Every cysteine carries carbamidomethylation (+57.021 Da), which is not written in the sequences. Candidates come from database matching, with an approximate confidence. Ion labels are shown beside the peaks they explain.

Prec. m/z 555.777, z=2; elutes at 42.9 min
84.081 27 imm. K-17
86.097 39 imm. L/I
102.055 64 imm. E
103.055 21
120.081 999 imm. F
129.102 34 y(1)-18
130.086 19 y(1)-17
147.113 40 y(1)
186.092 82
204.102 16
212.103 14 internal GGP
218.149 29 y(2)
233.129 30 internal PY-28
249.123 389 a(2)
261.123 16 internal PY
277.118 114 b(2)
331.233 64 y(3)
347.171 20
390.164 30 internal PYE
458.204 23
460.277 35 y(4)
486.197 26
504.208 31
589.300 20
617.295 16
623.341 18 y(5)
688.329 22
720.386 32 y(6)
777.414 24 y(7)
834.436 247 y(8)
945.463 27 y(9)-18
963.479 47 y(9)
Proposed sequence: FEGGPYELAK
Match confidence: 99%
Modifications: none; Chemical formula: C52H75N11O16; Monoisotopic mass: 1109.5393 Da; Intensity explained: 89%; Backbone bonds with an ion: 9 of 9; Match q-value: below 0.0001; Residues the ladder does not order: none

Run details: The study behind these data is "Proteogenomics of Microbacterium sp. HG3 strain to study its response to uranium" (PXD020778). The material is from Microbacterium sp. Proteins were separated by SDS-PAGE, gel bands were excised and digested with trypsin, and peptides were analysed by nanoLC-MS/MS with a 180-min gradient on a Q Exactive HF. The sample: strain: HG3. Proteins were proteolysed with trypsin. The data come from Q Exactive HF.